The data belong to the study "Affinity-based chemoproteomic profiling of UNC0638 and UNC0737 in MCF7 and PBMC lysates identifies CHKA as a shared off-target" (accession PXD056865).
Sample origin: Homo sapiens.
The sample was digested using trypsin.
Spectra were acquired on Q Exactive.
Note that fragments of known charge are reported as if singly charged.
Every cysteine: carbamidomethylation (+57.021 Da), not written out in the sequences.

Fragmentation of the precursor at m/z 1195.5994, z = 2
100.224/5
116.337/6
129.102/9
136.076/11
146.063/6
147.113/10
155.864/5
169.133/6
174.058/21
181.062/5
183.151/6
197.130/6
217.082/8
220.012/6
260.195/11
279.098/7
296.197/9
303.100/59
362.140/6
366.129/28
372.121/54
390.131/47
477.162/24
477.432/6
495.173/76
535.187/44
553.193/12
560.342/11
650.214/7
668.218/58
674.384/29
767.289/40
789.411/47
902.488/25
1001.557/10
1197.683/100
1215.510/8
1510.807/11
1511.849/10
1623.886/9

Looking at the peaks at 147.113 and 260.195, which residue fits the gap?
The residue matching the gap of 113.082 is leucine or isoleucine (L/I), residue mass 113.084.

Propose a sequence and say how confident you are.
{"(+42.01)-MESYDVIANQPVVIDNGSGVIK": "99%"}

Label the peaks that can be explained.
y12 = 1197.68 | internal ESYD = 495.17 | b2 = 303.10 | b5 = 668.22 | b3-H2O = 372.12 | b3 = 390.13 | y8 = 789.41 | b4-H2O = 535.19 | b6 = 767.29 | y7 = 674.38 | internal SYD = 366.13 | y9 = 902.49 | b1 = 174.06 | b4 = 553.19 | imm Y = 136.08 | y2 = 260.20 | y6 = 560.34 | y15 = 1510.81 | y1 = 147.11 | y10 = 1001.56 | y16 = 1623.89 | internal PVV = 296.20 | y1-H2O = 129.10 | internal ES = 217.08 | b5-H2O = 650.21 | internal YD = 279.10 | a3 = 362.14 | a1 = 146.06 | internal PV-CO = 169.13 | internal PV = 197.13